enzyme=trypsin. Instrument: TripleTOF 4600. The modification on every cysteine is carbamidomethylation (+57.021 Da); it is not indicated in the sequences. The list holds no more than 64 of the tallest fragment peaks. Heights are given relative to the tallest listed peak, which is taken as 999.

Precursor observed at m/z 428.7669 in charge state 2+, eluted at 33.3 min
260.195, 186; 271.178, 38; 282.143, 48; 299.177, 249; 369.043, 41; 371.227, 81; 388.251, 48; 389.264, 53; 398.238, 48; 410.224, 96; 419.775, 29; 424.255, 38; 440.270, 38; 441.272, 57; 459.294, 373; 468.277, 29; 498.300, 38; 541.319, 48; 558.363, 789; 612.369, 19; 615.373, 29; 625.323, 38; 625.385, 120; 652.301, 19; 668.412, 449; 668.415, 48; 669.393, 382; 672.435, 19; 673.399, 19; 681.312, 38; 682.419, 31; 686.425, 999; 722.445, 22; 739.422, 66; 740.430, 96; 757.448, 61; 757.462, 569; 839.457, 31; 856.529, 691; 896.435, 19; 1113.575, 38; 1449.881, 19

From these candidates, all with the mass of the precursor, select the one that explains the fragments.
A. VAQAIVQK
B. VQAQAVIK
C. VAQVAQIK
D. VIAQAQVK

Selected: C, VAQVAQIK.

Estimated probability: 99%
Annotated peaks: 686.425 y6; 558.363 y5; 856.529 p; 757.462 y7; 669.393 y6-NH3; 459.294 y4; 299.177 b3; 260.195 y2; 740.430 y7-NH3; 371.227 y3-NH3; 282.143 b3-NH3; 388.251 y3; 398.238 b4; 271.178 a3